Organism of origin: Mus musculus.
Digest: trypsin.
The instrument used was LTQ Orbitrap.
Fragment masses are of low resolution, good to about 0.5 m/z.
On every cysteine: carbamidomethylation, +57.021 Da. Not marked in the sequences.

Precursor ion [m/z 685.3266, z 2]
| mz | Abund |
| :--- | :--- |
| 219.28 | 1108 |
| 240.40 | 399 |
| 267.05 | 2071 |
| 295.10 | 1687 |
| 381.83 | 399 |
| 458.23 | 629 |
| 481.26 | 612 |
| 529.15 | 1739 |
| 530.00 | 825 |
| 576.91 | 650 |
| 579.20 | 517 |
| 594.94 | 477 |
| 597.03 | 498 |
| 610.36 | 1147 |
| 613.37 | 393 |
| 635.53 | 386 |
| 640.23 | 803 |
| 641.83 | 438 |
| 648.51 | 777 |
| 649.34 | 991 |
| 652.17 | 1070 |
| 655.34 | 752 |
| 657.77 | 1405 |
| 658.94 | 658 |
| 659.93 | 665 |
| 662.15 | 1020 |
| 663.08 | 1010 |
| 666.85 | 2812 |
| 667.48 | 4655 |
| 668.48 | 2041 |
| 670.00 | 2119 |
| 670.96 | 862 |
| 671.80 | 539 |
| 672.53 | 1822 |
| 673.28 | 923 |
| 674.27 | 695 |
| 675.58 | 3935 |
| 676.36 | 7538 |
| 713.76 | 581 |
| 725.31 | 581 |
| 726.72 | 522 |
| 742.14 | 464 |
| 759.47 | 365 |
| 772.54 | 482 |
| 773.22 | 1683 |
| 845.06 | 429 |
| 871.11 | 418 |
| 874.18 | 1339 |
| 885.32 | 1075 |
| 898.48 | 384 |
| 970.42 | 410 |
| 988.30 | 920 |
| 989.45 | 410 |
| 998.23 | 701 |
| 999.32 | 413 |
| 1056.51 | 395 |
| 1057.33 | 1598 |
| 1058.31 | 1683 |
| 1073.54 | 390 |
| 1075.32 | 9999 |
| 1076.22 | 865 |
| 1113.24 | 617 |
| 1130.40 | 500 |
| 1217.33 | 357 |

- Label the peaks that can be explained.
  - 481.26: y4
- 610.36: y5
- 773.22: y6
- 874.18: y7
- 988.30: y8
- 1075.32: y9
- 295.10: b2
- 381.83: b3
- 597.03: b5
- 1130.40: b9
- 1217.33: b10
- 970.42: y8-H2O
- 1057.33: y9-H2O
- 1058.31: y9-NH3
- 529.15: y9-H2O²⁺
- 579.20: b5-H2O
- 742.14: b6-H2O
- 871.11: b7-H2O
- 1113.24: b9-NH3
- 267.05: a2
- 676.36: parent-H2O²⁺
- 989.45: y8+i
- 1076.22: y9+i

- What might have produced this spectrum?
  YMSNTYEQLSK[Label:13C(6)] (prob. 99%)

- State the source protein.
  Ubiquitin carboxyl-terminal hydrolase 4 (Usp4, P35123), residues 187 to 197.

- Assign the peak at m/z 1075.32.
  The identity of the m/z 1075.32 peak is y9: the last 9 residues (SNTYEQLSK), charge 1+.

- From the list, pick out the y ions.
  y4, y5, y6, y7, y8 and y9.